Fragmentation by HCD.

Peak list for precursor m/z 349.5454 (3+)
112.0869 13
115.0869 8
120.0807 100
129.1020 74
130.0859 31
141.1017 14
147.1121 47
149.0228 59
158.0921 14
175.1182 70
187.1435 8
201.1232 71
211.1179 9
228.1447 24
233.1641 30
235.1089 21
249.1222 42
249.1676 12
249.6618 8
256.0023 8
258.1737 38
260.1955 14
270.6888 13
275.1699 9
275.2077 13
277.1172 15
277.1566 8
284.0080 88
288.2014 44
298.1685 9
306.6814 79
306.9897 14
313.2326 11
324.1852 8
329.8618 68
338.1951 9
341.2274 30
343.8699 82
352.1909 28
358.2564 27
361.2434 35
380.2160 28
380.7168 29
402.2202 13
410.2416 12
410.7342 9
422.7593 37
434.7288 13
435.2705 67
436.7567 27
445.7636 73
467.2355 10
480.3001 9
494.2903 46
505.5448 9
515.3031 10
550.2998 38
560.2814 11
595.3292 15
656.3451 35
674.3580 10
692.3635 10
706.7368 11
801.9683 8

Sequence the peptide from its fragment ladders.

Neutral precursor mass: 1045.614 Da, from m/z 349.5454 at charge 3+.

y ladder, read from the C-terminal end, beginning with water plus a proton (19.018):
y1 175.1182: +156.1004 = R
y2 288.2014: +113.0832 = L/I
y3 435.2705: +147.0691 = F
y4 550.2998: +115.0293 = D
The last y ion falls 496.32 short of MH+, which corresponds to a stretch of undetermined residues

b ladder (N-terminus first), start = proton (1.007):
b2 228.1447: +227.1374 = a gap that may be A + R, or L/I + N, or Q + V (this step gives no order)
b3 341.2274: +113.0827 = L/I

Joining the ladders at b 341.2274 and y 550.2998: 156.10 = R

These steps get as far as {227.1374}LRDFLR, leaving the gaps open. Leu and Ile weigh the same, so both are written L.

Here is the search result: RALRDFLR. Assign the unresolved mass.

227.1374 = RA (calculated 227.138)
Total: 1045.614 Da calculated, 1045.614 Da from the precursor.

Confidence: 99%
Identified fragments: imm. R-NH3 (112.0869), imm. F (120.0807), y1-NH3+ (158.0921), y1+ (175.1182), b2-NH3+ (211.1179), b2+ (228.1447), b4++ (249.1676), y2+ (288.2014), b5-NH3++ (298.1685), b5++ (306.6814), a3+ (313.2326), b3+ (341.2274), precursor-NH3+++ (343.8699), b6++ (380.2160), y6++ (410.2416), y3+ (435.2705), b7++ (436.7567), y7++ (445.7636), b4-NH3+ (480.3001), y4+ (550.2998), b5-NH3+ (595.3292)